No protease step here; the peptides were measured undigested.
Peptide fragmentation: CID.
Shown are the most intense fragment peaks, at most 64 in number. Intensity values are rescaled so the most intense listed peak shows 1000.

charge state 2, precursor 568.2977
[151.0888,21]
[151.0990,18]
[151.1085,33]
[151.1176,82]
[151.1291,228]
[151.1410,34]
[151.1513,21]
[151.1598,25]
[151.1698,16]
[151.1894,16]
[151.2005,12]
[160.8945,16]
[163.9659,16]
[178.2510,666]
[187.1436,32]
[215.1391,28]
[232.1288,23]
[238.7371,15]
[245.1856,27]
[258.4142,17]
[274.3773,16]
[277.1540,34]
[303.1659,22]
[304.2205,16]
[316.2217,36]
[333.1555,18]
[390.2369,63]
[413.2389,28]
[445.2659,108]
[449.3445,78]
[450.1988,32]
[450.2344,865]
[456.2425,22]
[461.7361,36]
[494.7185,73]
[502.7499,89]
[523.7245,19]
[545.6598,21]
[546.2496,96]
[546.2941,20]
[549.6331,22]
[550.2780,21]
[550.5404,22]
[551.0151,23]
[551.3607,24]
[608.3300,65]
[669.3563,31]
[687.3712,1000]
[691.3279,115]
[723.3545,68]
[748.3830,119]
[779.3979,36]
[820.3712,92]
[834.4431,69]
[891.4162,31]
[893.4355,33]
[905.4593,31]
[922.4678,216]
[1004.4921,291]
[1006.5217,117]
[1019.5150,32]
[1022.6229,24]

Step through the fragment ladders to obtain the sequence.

The 2+ precursor at m/z 568.2977 corresponds to a neutral mass of 1134.581 Da.

y series from the C-terminal end, starting value H2O + H+ (19.018):
y2 245.1856: +226.1678 = perhaps L/I + L/I
y3 316.2217: +71.0361 = A
y4 445.2659: +129.0442 = E
y5 608.3300: +163.0641 = Y
y6 723.3545: +115.0245 = D
From the final y ion to the whole peptide (MH+): 412.23 = an open gap

b ions read from the N-terminal end; the starting point is a proton (1.007):
b(n) 413.2389: +412.2316 = an open gap
b(n) 691.3279: +278.0890 = possibly D + Y, or F + M, or M + M(+15.99)
b(n) 820.3712: +129.0433 = E
b(n) 891.4162: +71.0450 = A
b(n) 1004.4921: +113.0759 = L/I
From the end of the b ladder to the whole peptide (MH+, less water): 113.09 = L/I

Reading, N- to C-terminus: [gap 412.2316]DYEALL (unresolved stretches are given as masses). Leu and Ile weigh the same, so both are written L.

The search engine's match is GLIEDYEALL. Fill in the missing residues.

- GLIE: calculated 412.232, observed 412.2316
Peptide mass: 1134.581 Da (calculated).

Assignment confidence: firm
Explained peaks: y2 245.1856 | y3 316.2217 | b4 413.2389 | y4 445.2659 | y5 608.3300 | b6 691.3279 | y6 723.3545 | b7 820.3712 | b8 891.4162 | b9 1004.4921
Probably mixed in: TIPDFIFANV (2+), giving b2 215.1391 | y2 232.1288 | y3 303.1659 | y4 450.2344 | b6 687.3712 | b7 834.4431 | y8 922.4678 | b9 1019.5150